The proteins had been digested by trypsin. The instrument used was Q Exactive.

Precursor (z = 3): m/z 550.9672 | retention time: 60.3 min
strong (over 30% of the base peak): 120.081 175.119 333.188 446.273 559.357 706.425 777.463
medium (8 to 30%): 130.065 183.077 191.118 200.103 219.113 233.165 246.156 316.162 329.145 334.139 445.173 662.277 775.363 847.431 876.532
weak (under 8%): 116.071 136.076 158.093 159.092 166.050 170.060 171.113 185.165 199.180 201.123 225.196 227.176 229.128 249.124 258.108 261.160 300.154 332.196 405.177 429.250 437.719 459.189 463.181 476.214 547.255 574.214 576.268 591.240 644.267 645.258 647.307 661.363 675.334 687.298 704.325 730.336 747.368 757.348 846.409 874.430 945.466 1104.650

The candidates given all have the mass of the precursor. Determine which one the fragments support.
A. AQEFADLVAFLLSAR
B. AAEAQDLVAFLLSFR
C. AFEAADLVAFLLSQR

The peptide is AQEFADLVAFLLSAR (A). b and y ions matched to peaks: 17 for A, 1 for B and 2 for C.

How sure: secure
Assignments: 175.119 y1 | 246.156 y2 | 333.188 y3 | 446.273 y4 | 559.357 y5 | 706.425 y6 | 777.463 y7 | 876.532 y8 | 1104.650 y10 | 200.103 b2 | 329.145 b3 | 476.214 b4 | 547.255 b5 | 662.277 b6 | 775.363 b7 | 874.430 b8 | 945.466 b9 | 158.093 y1-NH3 | 229.128 y2-NH3 | 316.162 y3-NH3 | 429.250 y4-NH3 | 183.077 b2-NH3 | 459.189 b4-NH3 | 644.267 b6-H2O | 645.258 b6-NH3 | 757.348 b7-H2O | 747.368 a7 | 171.113 VA internal | 191.118 FA-CO internal | 199.180 LL-CO internal | 201.123 LS internal | 219.113 FA internal | 227.176 LL internal | 233.165 FL-CO internal | 258.108 QE internal | 261.160 FL internal | 300.154 ADL internal | 332.196 AFL internal | 334.139 FAD internal | 405.177 QEF internal | 463.181 EFAD internal | 120.081 imm(F)